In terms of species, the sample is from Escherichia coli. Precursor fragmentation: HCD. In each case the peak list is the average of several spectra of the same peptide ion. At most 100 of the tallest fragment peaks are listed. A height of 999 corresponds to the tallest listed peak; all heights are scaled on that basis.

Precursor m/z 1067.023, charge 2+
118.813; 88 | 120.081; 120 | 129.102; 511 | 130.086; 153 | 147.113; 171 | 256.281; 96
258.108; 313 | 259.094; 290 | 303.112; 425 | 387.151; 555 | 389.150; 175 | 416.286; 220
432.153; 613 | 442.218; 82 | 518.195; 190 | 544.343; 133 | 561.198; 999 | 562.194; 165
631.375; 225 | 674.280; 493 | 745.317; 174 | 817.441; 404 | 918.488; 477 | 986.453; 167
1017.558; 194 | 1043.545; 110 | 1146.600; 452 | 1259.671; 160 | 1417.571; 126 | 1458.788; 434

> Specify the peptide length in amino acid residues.
It has 20 residues.

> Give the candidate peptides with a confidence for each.
- MQEE[Carboxy]IAQLEVTGESGAGLVK: 0.95
- MQE[Carboxy]EIAQLEVTGESGAGLVK: 0.05

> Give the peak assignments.
129.102 y1-H2O, 918.488 y10, 1146.600 y12, 1458.788 y15, 817.441 y9, 631.375 y7, 416.286 y4, 1017.558 y11, 389.150 b3, 147.113 y1, 1259.671 y13, 130.086 y1-NH3, 544.343 y6

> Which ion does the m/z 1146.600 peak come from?
m/z 1146.600: y12, the last 12 residues (EVTGESGAGLVK), charge 1+.

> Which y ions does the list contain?
y1, y4, y6, y7, y9, y10, y11, y12, y13 and y15.

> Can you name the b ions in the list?
b3.

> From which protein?
Nucleoid-associated protein YbaB (ybaB, P0A8B5), residues 24 to 43.